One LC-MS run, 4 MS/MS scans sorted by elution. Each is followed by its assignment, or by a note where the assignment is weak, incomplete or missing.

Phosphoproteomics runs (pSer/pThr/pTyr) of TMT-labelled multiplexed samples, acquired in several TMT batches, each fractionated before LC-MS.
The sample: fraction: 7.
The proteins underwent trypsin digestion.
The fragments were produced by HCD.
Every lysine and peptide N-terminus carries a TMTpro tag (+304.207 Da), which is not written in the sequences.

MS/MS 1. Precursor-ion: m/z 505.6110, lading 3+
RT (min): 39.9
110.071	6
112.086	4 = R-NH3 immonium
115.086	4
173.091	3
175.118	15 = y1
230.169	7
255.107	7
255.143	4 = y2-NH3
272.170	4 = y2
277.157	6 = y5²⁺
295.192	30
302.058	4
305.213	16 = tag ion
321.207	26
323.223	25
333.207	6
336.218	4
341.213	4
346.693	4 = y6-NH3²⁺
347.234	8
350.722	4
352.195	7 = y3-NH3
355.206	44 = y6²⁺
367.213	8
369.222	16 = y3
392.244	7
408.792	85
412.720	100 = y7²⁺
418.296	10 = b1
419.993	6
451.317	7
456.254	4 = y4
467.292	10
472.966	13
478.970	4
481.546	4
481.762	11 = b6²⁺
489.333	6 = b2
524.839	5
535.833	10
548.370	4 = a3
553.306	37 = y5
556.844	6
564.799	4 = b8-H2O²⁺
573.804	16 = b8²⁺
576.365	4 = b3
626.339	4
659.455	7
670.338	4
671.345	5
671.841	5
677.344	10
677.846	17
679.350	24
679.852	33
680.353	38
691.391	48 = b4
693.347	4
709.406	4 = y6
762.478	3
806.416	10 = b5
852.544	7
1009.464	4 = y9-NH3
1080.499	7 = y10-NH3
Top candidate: LASDDRPSPPR [confident]
Molecular formula: C58[13C]7H108N18[15N]2O21
Monoisotopic mass: 1513.8173 Da
Residues the ladder does not order: none

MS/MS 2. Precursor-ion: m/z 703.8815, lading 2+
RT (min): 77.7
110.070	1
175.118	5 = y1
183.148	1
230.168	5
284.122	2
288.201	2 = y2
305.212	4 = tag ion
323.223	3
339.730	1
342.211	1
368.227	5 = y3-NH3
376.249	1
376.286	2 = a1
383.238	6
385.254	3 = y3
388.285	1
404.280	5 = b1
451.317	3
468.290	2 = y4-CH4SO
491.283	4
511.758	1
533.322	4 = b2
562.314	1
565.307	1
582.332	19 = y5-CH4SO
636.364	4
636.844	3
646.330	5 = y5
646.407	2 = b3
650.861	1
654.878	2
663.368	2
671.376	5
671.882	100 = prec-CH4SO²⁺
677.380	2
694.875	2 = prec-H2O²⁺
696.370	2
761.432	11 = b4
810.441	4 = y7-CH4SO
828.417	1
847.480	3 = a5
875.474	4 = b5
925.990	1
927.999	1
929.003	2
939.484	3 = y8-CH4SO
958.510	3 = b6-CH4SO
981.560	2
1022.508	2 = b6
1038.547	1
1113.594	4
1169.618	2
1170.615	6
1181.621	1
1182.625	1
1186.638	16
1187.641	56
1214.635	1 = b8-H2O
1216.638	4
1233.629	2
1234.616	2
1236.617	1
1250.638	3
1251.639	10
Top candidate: VELDNM[+15.9949]PLR [fairly confident]
Molecular formula: C54[13C]7H104N14[15N]2O19S
Monoisotopic mass: 1405.7560 Da
Residues the ladder does not order: none

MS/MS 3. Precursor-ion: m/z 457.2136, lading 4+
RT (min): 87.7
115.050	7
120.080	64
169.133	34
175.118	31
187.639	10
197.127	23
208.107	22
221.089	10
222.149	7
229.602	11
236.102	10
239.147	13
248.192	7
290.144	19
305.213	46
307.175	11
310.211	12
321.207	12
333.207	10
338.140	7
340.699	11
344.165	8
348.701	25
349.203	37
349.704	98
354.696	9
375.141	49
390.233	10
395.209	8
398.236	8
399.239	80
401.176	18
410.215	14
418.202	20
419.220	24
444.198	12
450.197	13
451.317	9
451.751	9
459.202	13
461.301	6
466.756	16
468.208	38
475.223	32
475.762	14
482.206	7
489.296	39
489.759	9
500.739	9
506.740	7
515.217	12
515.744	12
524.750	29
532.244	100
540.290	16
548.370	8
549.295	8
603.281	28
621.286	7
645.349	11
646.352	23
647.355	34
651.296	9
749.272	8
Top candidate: not identified

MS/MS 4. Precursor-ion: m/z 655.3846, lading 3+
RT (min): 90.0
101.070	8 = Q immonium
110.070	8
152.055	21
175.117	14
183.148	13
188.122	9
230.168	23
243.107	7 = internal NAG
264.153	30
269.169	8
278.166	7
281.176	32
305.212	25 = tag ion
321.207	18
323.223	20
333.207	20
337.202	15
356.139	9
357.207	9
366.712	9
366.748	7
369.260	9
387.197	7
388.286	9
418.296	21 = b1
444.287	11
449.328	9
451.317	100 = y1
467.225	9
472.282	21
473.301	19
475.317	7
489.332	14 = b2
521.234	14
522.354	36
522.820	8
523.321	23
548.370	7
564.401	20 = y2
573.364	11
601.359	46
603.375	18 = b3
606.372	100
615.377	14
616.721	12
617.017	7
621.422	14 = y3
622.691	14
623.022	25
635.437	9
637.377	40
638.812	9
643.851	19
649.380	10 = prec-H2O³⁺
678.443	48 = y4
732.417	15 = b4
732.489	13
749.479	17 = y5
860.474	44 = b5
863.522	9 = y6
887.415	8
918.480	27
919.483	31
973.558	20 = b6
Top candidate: LANEQIQNAGGLK [confident]
Molecular formula: C73[13C]14H148N20[15N]4O26
Monoisotopic mass: 1963.1348 Da
Residues the ladder does not order: none